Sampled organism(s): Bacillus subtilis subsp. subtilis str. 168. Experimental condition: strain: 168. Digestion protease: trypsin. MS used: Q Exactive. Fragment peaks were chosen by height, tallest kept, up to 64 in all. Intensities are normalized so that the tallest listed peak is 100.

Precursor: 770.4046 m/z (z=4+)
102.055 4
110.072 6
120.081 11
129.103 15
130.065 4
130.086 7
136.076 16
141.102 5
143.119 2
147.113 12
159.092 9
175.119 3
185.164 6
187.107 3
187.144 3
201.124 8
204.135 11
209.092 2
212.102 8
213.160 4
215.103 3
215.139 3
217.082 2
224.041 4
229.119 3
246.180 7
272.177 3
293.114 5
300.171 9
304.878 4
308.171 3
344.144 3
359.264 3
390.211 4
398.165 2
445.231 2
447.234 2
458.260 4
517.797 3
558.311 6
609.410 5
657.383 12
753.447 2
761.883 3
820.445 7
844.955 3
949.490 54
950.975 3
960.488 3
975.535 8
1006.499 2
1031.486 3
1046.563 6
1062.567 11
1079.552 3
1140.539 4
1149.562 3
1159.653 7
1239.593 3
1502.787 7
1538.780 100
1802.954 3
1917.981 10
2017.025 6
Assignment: GLHHLVYEIVDNSVDEVLAGHGDHIIVK
Est. probability: 99%
Modifications: none | Molecular formula: C138H216N38O42 | Calculated monoisotopic mass: 3077.5934 Da | Mass error: -1.3 ppm | Backbone bonds with an ion: 19 of 27 | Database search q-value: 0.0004 | Taxon: Bacillus subtilis | Order taken from the database: G1-H3, S13-V14, D15-V17, G20-H21, G22-D23, H24-I25
Annotated peaks: b(8) at 949.490, imm. Y at 136.076, y(1)-H2O at 129.103, b(6) at 657.383, y(1) at 147.113, b(9) at 1062.567, y(18) at 1917.981, y(9) at 975.535, EV-CO internal at 201.124, y(11) at 1159.653, b(7) at 820.445, y(14) at 1502.787, y(2) at 246.180, y(1)-NH3 at 130.086, b(5) at 558.311, imm. H at 110.072, LV-CO internal at 185.164, y(19) at 2017.025, y(10) at 1046.563, YE internal at 293.114, y(5) at 609.410, imm. E at 102.055, LV internal at 213.160, y(3) at 359.264, y(17) at 1802.954, VD internal at 215.103, y(16)²⁺ at 844.955, b(21)²⁺ at 1149.562, SV internal at 187.107, EV internal at 229.119, y(18)-NH3²⁺ at 950.975, b(3) at 308.171, VDE internal at 344.144, b(17)²⁺ at 960.488, b(4) at 445.231, a(2) at 143.119